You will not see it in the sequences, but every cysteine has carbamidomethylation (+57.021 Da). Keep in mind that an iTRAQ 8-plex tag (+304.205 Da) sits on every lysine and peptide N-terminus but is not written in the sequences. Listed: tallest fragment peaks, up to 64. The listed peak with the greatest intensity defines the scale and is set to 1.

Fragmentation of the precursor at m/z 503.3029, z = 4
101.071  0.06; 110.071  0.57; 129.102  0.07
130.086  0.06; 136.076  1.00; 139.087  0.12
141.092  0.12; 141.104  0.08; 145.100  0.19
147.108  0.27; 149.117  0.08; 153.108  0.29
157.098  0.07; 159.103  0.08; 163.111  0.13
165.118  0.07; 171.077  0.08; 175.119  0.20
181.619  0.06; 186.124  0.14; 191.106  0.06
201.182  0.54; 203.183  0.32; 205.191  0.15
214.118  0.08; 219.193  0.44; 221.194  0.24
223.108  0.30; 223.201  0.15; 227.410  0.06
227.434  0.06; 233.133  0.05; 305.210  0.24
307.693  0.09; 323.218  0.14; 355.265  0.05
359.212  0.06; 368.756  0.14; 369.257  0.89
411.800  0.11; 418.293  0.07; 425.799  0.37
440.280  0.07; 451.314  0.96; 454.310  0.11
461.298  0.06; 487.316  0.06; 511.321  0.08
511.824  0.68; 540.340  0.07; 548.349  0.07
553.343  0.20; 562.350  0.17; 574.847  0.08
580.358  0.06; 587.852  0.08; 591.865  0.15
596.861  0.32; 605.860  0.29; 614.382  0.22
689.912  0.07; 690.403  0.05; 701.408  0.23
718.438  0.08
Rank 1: KIGDTSVSYK
Match probability: 99%
Competing matches: none close
Modifications: only the fixed ones | Theoretical neutral mass: 2009.1925 Da | Error: -5.0 ppm | Matched intensity: 47% | Bond coverage: 9 of 9 | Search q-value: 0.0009 | Order not fixed by the main ion series: none
Matched peaks:
m/z 136.076: Y immonium
m/z 305.210: whole tag
m/z 307.693: y2(2+)
m/z 369.257: b1(2+)
m/z 425.799: b2(2+)
m/z 451.314: y1
m/z 454.310: b3(2+)
m/z 511.824: b4(2+)
m/z 553.343: b5-H2O(2+)
m/z 562.350: b5(2+)
m/z 596.861: b6-H2O(2+)
m/z 605.860: b6(2+)
m/z 614.382: y2
m/z 689.912: b8-H2O(2+)
m/z 690.403: b8-NH3(2+)
m/z 701.408: y3

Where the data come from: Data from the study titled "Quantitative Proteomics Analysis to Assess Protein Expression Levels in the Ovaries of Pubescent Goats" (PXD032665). Species sampled: Capra hircus. Ovarian proteins extracted, trypsin digested, iTRAQ labelled and pooled; Easy-nLC 1200 C18 nano-LC (60 min gradient) coupled to Orbitrap Exploris 480, nano-ESI positive, data-dependent acquisition with HCD. Sample details: strain: Anhui white goat; material: ovary; itraq mix: prepubertal and pubertal ovaries. Digestion: trypsin.